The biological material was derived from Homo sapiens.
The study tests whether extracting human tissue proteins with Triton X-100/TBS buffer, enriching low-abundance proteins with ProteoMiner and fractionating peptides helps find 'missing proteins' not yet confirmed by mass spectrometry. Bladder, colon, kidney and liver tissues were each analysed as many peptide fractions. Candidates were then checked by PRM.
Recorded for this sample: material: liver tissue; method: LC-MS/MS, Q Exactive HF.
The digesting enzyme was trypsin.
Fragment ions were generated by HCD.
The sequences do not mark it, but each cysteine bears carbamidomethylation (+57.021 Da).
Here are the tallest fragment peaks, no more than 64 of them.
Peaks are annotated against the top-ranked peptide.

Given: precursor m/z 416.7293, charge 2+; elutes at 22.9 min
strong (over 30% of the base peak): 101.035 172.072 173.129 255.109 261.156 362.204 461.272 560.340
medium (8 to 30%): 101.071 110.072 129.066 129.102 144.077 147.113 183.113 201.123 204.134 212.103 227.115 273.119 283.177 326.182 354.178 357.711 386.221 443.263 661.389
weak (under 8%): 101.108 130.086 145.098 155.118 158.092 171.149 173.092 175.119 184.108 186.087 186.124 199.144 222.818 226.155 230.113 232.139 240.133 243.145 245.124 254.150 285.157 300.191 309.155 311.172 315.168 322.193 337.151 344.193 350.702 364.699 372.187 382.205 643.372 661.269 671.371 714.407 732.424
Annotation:
b1 101.035
Imm-K 101.108
y1-H2O 129.102
y1-NH3 130.086
a2 144.077
y1 147.113
int(VV-CO) 171.149
b2 172.072
y4-NH3++ 173.092
int(TV-CO) 173.129
int(TV-H2O) 183.113
y2-H2O 186.124
int(VV) 199.144
int(TV) 201.123
y2 204.134
y3-H2O 243.145
a3 245.124
b3-H2O 255.109
y3 261.156
b3 273.119
int(TVV) 300.191
int(VTGG) 315.168
y7-H2O++ 322.193
y4-H2O 344.193
b4-H2O 354.178
y8-H2O++ 357.711
y4 362.204
b4 372.187
y5-H2O 443.263
y5 461.272
y6 560.340
y7-H2O 643.372
y7 661.389
y8 732.424
Sequences that fit:
#1 [+43.0058]-GATVVTGGK: 99%
Calculated monoisotopic mass: 831.4450 Da | Error: -1.2 ppm | Intensity explained: 78% | Protein match: Succinate-semialdehyde dehydrogenase, mitochondrial (ALDH5A1, P51649) | Residues: 403-411 | Protein's organism: Homo sapiens | Neutral mass: 831.444 Da | Residues whose order the peaks leave open: none